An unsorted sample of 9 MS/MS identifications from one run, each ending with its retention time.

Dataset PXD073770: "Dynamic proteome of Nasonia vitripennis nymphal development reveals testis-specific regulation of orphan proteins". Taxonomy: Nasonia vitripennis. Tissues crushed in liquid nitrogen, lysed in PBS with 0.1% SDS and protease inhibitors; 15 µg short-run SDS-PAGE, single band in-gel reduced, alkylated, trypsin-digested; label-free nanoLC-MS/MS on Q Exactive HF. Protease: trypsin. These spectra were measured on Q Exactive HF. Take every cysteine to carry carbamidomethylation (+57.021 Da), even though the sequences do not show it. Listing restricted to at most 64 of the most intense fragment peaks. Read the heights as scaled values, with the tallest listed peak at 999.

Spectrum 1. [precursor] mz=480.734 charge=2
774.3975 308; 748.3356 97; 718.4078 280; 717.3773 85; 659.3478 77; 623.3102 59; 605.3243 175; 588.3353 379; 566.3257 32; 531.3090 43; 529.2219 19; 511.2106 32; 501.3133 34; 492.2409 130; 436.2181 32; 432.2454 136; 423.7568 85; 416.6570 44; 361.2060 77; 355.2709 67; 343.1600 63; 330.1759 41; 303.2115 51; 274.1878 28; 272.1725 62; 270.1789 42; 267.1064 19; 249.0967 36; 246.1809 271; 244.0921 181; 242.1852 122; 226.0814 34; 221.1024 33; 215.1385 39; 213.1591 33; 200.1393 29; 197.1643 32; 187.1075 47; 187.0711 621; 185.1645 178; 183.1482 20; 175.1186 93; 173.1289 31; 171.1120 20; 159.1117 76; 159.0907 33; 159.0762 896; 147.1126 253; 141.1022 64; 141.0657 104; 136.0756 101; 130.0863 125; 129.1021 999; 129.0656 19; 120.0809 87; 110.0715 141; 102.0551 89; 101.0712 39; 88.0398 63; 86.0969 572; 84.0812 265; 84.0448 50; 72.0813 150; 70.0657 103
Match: DAGEGVADVK (prob. 0.99)
Assignments: 129.1021 -> y_1-H2O, 159.0762 -> a_2, 187.0711 -> b_2, 588.3353 -> y_6, 774.3975 -> y_8, 246.1809 -> y_2, 84.0812 -> K-NH3 immonium, 147.1126 -> y_1, 244.0921 -> b_3, 72.0813 -> V immonium, 432.2454 -> y_4, 130.0863 -> y_1-NH3, 102.0551 -> E immonium, 717.3773 -> y_7, 361.2060 -> y_3, 343.1600 -> internal GEGV, 88.0398 -> a_1, 84.0448 -> E-H2O immonium, 531.3090 -> y_5, 101.0712 -> internal AG-CO, 226.0814 -> b_3-H2O, 511.2106 -> b_6-H2O, 171.1120 -> internal VA, 529.2219 -> b_6, 129.0656 -> internal AG
RT: 22.6 min

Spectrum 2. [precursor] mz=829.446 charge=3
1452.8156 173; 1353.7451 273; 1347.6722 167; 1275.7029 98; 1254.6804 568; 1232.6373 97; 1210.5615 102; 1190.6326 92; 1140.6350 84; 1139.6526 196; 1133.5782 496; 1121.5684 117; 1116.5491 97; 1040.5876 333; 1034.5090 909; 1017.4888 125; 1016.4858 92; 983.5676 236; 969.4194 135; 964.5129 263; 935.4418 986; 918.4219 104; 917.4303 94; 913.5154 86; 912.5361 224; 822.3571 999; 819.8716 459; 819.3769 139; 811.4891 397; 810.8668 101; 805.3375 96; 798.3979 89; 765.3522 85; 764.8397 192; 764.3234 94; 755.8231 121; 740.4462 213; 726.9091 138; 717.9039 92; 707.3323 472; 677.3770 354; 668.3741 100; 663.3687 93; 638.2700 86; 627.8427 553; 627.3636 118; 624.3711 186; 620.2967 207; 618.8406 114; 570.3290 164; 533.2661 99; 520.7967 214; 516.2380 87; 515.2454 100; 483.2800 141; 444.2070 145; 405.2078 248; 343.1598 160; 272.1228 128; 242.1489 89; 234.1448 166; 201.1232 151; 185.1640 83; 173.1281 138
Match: TRLQQLATAGVDVVVLDSSQGNSK (prob. 0.99)
Assignments: 822.3571 -> y_8, 935.4418 -> y_9, 1034.5090 -> y_10, 1254.6804 -> b_12, 627.8427 -> b_12++, 1133.5782 -> y_11, 707.3323 -> y_7, 677.3770 -> b_13++, 1040.5876 -> b_10, 1353.7451 -> b_13, 405.2078 -> y_4, 983.5676 -> b_9, 520.7967 -> b_10++, 740.4462 -> b_6, 620.2967 -> y_6, 1139.6526 -> b_11, 1452.8156 -> b_14, 1347.6722 -> y_13, 234.1448 -> y_2, 570.3290 -> b_11++, 343.1598 -> internal AGVD, 483.2800 -> b_9-H2O++, 726.9091 -> b_14++, 272.1228 -> internal GVD, 1017.4888 -> y_10-NH3, 627.3636 -> b_5, 618.8406 -> b_12-H2O++, 918.4219 -> y_9-NH3, 668.3741 -> b_13-H2O++, 533.2661 -> y_5, 1232.6373 -> y_12, 1116.5491 -> y_11-NH3, 805.3375 -> y_8-NH3, 917.4303 -> y_9-H2O, 717.9039 -> b_14-H2O++, 242.1489 -> internal LQ, 516.2380 -> y_5-NH3
RT: 74.3 min

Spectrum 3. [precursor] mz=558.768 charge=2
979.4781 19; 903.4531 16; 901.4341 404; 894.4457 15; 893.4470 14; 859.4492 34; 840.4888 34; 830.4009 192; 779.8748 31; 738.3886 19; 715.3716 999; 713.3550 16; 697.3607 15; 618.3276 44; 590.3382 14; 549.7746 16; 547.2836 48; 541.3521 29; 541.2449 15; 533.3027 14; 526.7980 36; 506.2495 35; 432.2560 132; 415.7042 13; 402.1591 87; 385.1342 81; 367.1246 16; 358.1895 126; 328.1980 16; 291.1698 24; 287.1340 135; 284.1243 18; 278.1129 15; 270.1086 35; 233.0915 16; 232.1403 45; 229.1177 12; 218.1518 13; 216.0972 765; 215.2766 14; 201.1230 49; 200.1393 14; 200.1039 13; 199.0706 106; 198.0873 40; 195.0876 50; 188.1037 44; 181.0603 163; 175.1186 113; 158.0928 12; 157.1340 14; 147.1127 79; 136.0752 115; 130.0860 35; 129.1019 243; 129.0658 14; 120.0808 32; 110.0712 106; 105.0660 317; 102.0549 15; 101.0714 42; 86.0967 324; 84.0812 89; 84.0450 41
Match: SQADPADSIGR (prob. 0.99)
Assignments: 715.3716 -> y_7, 216.0972 -> b_2, 901.4341 -> y_9, 86.0967 -> L/I immonium, 830.4009 -> y_8, 287.1340 -> b_3, 432.2560 -> y_4, 358.1895 -> y_7++, 175.1186 -> y_1, 199.0706 -> b_2-NH3, 402.1591 -> b_4, 385.1342 -> b_4-NH3, 201.1230 -> internal SI, 547.2836 -> y_5, 232.1403 -> y_2, 188.1037 -> a_2, 101.0714 -> Q immonium, 84.0450 -> Q-NH3 immonium, 198.0873 -> b_2-H2O, 270.1086 -> b_3-NH3, 506.2495 -> y_10-H2O++, 284.1243 -> internal ADP, 328.1980 -> y_3-NH3, 697.3607 -> y_7-H2O, 415.7042 -> y_8++, 200.1039 -> internal QA, 158.0928 -> y_1-NH3
RT: 25.7 min

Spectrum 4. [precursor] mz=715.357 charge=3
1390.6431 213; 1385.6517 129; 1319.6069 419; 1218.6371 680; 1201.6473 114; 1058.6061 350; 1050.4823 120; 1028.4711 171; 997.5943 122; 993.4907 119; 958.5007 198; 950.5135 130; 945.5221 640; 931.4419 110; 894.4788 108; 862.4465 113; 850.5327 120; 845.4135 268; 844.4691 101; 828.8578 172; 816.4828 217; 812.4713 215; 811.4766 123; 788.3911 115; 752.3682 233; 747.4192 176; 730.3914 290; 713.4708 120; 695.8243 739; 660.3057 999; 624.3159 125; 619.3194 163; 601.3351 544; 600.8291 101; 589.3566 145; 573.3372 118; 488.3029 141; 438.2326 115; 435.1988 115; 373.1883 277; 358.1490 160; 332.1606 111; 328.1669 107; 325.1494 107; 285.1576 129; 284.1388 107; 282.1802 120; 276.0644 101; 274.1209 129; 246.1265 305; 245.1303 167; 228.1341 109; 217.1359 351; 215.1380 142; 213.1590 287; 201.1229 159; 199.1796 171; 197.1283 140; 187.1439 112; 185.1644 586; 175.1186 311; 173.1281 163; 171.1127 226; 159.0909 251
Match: GLLGNWIAPNDMDKAIMER (prob. 0.99)
Assignments: 660.3057 -> y_11++, 695.8243 -> y_12++, 1319.6069 -> y_11, 175.1186 -> y_1, 730.3914 -> y_6-NH3, 845.4135 -> y_14++, 159.0909 -> W immonium, 752.3682 -> y_13++, 171.1127 -> b_2, 1390.6431 -> y_12, 747.4192 -> y_6, 619.3194 -> y_5, 358.1490 -> internal GNW, 285.1576 -> internal LGN, 624.3159 -> b_6-NH3, 282.1802 -> internal IAP, 993.4907 -> y_8, 435.1988 -> y_3, 438.2326 -> b_5-NH3, 862.4465 -> y_7
RT: 80.9 min

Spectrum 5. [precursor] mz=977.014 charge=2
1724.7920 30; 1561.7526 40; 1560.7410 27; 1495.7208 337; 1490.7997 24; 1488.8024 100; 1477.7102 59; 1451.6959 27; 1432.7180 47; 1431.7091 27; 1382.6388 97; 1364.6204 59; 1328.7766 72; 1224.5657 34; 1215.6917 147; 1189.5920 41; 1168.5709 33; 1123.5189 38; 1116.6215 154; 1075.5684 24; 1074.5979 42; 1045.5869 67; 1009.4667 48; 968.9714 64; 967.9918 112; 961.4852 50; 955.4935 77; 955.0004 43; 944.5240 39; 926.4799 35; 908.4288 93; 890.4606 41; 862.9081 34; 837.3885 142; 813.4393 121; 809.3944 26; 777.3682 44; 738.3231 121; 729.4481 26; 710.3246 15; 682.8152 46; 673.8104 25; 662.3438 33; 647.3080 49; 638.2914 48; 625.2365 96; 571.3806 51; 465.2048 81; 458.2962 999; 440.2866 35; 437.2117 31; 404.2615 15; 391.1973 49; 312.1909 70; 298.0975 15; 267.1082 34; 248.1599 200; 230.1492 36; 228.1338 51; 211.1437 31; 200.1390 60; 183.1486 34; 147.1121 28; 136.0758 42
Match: TPEHCIVATNTSAIPITK (prob. 0.99)
Assignments: 458.2962 -> y_4, 1495.7208 -> b_14, 248.1599 -> y_2, 1116.6215 -> y_11, 1215.6917 -> y_12, 837.3885 -> b_7, 738.3231 -> b_6, 813.4393 -> y_15++, 967.9918 -> precursor-H2O++, 1488.8024 -> y_14, 1382.6388 -> b_13, 625.2365 -> b_5, 908.4288 -> b_8, 465.2048 -> b_4, 1328.7766 -> y_13, 312.1909 -> internal PIT, 1045.5869 -> y_10, 1477.7102 -> b_14-H2O, 1364.6204 -> b_13-H2O, 571.3806 -> y_5, 1009.4667 -> b_9, 682.8152 -> b_13-H2O++, 1123.5189 -> b_10, 230.1492 -> y_2-H2O, 926.4799 -> y_17++, 440.2866 -> y_4-H2O, 183.1486 -> internal IP-CO, 1224.5657 -> b_11, 267.1082 -> internal EH, 211.1437 -> internal IP, 437.2117 -> a_4, 147.1121 -> y_1, 729.4481 -> y_7, 809.3944 -> a_7, 710.3246 -> a_6, 298.0975 -> internal HC
RT: 45.0 min

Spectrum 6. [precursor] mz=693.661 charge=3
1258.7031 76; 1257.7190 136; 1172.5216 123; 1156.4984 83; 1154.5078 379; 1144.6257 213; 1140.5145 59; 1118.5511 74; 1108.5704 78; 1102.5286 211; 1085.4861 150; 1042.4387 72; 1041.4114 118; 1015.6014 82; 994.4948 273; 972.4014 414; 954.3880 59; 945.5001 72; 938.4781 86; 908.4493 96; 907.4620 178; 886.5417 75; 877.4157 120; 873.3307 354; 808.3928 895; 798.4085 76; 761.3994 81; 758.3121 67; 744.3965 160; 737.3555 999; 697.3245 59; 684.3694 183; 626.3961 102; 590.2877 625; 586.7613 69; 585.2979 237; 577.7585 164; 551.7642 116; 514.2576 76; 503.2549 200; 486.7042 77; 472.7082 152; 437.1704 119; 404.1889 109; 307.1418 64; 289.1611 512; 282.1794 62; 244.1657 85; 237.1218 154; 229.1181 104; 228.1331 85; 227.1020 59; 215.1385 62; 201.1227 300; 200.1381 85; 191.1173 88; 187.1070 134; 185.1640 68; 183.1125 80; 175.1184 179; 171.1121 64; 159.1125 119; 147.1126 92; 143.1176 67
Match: FEDHTQDVLSVAFSVDNR (prob. 0.99)
Assignments: 737.3555 -> y_6, 808.3928 -> y_7, 590.2877 -> y_5, 289.1611 -> y_2, 972.4014 -> b_8, 1154.5078 -> b_10-H2O, 873.3307 -> b_7, 201.1227 -> internal LS, 994.4948 -> y_9, 503.2549 -> y_4, 175.1184 -> y_1, 907.4620 -> y_8, 577.7585 -> b_10-H2O++, 1085.4861 -> b_9, 187.1070 -> internal SV, 1172.5216 -> b_10, 159.1125 -> internal SV-CO, 437.1704 -> b_7++, 404.1889 -> y_3, 183.1125 -> internal LS-H2O, 486.7042 -> b_8++, 586.7613 -> b_10++, 758.3121 -> b_6, 143.1176 -> internal VA-CO, 171.1121 -> internal VA, 954.3880 -> b_8-H2O
RT: 75.6 min

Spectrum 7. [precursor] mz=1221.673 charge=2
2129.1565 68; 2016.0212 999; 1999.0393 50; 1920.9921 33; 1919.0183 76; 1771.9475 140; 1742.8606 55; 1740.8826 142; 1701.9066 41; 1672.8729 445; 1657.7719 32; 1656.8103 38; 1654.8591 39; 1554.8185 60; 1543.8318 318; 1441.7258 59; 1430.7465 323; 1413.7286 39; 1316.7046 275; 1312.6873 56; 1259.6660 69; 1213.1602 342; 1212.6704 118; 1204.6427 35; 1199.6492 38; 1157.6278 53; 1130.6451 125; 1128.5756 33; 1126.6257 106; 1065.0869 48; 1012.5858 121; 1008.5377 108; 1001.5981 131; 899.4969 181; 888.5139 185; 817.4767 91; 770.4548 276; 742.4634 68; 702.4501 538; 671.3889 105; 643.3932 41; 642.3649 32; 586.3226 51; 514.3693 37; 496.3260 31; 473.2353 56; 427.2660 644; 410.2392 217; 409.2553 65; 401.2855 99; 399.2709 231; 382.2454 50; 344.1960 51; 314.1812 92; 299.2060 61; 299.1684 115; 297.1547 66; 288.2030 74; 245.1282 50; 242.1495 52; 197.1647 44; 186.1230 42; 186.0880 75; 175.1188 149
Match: KGQLPFVELNGEEIADSTIILR (prob. 0.90)
Assignments: 427.2660 -> b_4, 702.4501 -> y_6, 1672.8729 -> y_15, 1213.1602 -> precursor-NH3++, 1430.7465 -> y_13, 1543.8318 -> y_14, 770.4548 -> b_7, 1316.7046 -> y_12, 399.2709 -> a_4, 410.2392 -> b_4-NH3, 888.5139 -> y_8, 899.4969 -> b_8, 175.1188 -> y_1, 1740.8826 -> b_16, 1771.9475 -> y_16, 1001.5981 -> y_9, 1130.6451 -> y_10, 1012.5858 -> b_9, 1212.6704 -> precursor-H2O++, 299.1684 -> internal GQL, 1008.5377 -> y_18++, 1126.6257 -> b_10, 671.3889 -> b_6, 401.2855 -> y_3, 314.1812 -> b_3, 817.4767 -> y_7, 1919.0183 -> y_17, 186.0880 -> internal GQ, 288.2030 -> y_2, 1259.6660 -> y_11, 742.4634 -> a_7, 2129.1565 -> y_19, 297.1547 -> b_3-NH3, 409.2553 -> b_4-H2O, 1554.8185 -> b_14, 1441.7258 -> b_13, 1312.6873 -> b_12, 473.2353 -> internal PFVE, 1157.6278 -> y_21++, 242.1495 -> internal QL, 344.1960 -> internal PFV, 586.3226 -> internal PFVEL, 245.1282 -> internal PF, 1999.0393 -> y_18-NH3, 1065.0869 -> y_19++, 186.1230 -> b_2, 643.3932 -> a_6, 1413.7286 -> y_13-NH3, 1654.8591 -> y_15-H2O, 514.3693 -> y_4
RT: 82.2 min

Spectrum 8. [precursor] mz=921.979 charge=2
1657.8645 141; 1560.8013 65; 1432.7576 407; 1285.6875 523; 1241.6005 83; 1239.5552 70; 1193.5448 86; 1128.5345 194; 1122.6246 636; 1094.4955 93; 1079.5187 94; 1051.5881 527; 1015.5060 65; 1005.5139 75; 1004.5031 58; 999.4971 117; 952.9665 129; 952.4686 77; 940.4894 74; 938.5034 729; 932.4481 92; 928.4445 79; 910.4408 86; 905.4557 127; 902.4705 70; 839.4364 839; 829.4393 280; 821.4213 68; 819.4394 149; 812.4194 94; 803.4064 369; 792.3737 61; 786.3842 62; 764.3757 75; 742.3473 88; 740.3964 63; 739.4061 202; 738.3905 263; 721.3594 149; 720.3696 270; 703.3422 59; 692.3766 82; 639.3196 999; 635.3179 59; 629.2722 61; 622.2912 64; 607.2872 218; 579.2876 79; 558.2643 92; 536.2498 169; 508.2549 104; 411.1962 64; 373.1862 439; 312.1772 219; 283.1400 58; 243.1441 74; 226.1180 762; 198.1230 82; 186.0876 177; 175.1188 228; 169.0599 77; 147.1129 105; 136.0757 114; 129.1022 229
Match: GQPQFYALVTVPTEHR (prob. 0.99)
Assignments: 639.3196 -> y_5, 839.4364 -> y_7, 226.1180 -> internal QP, 938.5034 -> y_8, 1122.6246 -> y_10, 1051.5881 -> y_9, 1285.6875 -> y_11, 373.1862 -> internal PQF, 1432.7576 -> y_12, 829.4393 -> y_14++, 720.3696 -> internal PQFYAL, 738.3905 -> y_6, 175.1188 -> y_1, 312.1772 -> y_2, 607.2872 -> internal PQFYA, 186.0876 -> b_2, 536.2498 -> internal PQFY, 721.3594 -> y_6-NH3, 1657.8645 -> y_14, 905.4557 -> b_8, 136.0757 -> Y immonium, 558.2643 -> b_5, 198.1230 -> internal QP-CO, 169.0599 -> b_2-NH3, 764.3757 -> a_7, 821.4213 -> y_7-H2O, 1560.8013 -> y_13, 622.2912 -> y_5-NH3, 411.1962 -> b_4, 792.3737 -> b_7, 283.1400 -> b_3
Further peaks fit a co-eluting peptide: AYHEQLSVAEITNACFEPANQM[Oxidation]VK (3+), giving 147.1129 -> y_1, 635.3179 -> y_5, 742.3473 -> b_6, 803.4064 -> y_7, 928.4445 -> b_8, 932.4481 -> y_8, 1079.5187 -> y_9, 1128.5345 -> b_10, 1239.5552 -> y_10
RT: 66.3 min

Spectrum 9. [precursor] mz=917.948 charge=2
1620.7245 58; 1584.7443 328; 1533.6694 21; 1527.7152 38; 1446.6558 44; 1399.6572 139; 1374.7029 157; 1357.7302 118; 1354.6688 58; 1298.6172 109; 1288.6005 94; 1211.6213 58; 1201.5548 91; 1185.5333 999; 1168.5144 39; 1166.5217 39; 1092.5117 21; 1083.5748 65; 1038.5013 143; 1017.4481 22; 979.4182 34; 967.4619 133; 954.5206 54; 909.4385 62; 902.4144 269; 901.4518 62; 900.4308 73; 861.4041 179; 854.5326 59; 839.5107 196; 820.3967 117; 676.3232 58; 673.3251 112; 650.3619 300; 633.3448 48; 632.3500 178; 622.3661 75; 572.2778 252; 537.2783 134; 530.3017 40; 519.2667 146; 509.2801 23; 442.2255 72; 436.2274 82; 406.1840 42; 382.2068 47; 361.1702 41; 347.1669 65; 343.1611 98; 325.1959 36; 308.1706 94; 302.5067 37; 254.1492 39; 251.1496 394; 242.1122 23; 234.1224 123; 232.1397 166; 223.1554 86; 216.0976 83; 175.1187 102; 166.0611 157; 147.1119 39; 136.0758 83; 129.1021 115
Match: IHGQTIPADGGFFSMTR (prob. 0.99)
Assignments: 1185.5333 -> y_11, 251.1496 -> b_2, 1584.7443 -> y_15, 650.3619 -> b_6, 902.4144 -> y_8, 861.4041 -> y_16++, 632.3500 -> b_6-H2O, 519.2667 -> b_5-H2O, 1399.6572 -> y_13, 537.2783 -> b_5, 1298.6172 -> y_12, 175.1187 -> y_1, 308.1706 -> b_3, 223.1554 -> a_2, 436.2274 -> b_4, 622.3661 -> a_6, 909.4385 -> precursor-NH3++, 1168.5144 -> y_11-NH3, 1527.7152 -> y_14, 509.2801 -> a_5, 1017.4481 -> y_9
RT: 61.3 min